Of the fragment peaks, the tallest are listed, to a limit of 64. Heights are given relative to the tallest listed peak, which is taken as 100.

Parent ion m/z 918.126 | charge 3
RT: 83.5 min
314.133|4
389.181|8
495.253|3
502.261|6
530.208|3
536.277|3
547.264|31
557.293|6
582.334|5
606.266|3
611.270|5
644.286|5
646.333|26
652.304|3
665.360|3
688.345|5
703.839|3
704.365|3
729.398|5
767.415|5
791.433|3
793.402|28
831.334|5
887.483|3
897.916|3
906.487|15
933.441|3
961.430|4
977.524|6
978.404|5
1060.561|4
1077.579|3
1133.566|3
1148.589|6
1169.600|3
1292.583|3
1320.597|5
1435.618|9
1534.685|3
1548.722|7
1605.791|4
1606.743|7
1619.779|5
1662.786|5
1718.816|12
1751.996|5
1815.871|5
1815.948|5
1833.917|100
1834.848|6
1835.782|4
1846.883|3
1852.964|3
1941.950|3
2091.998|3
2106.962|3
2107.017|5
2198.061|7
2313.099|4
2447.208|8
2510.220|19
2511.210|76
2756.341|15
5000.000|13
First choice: GAIPTDSEETAFKDVDVALFVGAM[Oxidation]PR
Certainty: 90%
Modifications: oxidation on M24
Formula: C121H190N30O41S
Explained intensity: 40%
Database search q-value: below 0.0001
From protein: Malate dehydrogenase (EDS130_LOCUS16806, A0A814JJV1)
Position in protein: 72-97
Order not shown by the fragments: G1-I3, P4-T5, S7-E9, T10-F12, K13-V17, G22-R26
Peak identities:
314.133|4 <int PTD>
389.181|8 <none>
495.253|3 <none>
502.261|6 <none>
530.208|3 <int PTDSE>
536.277|3 <none>
547.264|31 <y5>
557.293|6 <none>
582.334|5 <y6-CH4SO>
606.266|3 <none>
611.270|5 <none>
644.286|5 <none>
646.333|26 <y6>
652.304|3 <none>
665.360|3 <none>
688.345|5 <none>
703.839|3 <none>
704.365|3 <none>
729.398|5 <none>
767.415|5 <y14 2+>
791.433|3 <none>
793.402|28 <y7>
831.334|5 <none>
887.483|3 <none>
897.916|3 <none>
906.487|15 <y8>
933.441|3 <none>
961.430|4 <none>
977.524|6 <y9>
978.404|5 <none>
1060.561|4 <none>
1077.579|3 <none>
1133.566|3 <none>
1148.589|6 <none>
1169.600|3 <none>
1292.583|3 <none>
1320.597|5 <none>
1435.618|9 <none>
1534.685|3 <none>
1548.722|7 <none>
1605.791|4 <none>
1606.743|7 <none>
1619.779|5 <none>
1662.786|5 <none>
1718.816|12 <none>
1751.996|5 <none>
1815.871|5 <none>
1815.948|5 <none>
1833.917|100 <none>
1834.848|6 <none>
1835.782|4 <none>
1846.883|3 <b18>
1852.964|3 <y17>
1941.950|3 <b19-H2O>
2091.998|3 <none>
2106.962|3 <none>
2107.017|5 <b20>
2198.061|7 <y20>
2313.099|4 <y21>
2447.208|8 <y23-CH4SO>
2510.220|19 <none>
2511.210|76 <y23>
2756.341|15 <none>
5000.000|13 <none>

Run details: The material is from Adineta vaga. Proteins were proteolysed with trypsin. The instrument was timsTOF Pro.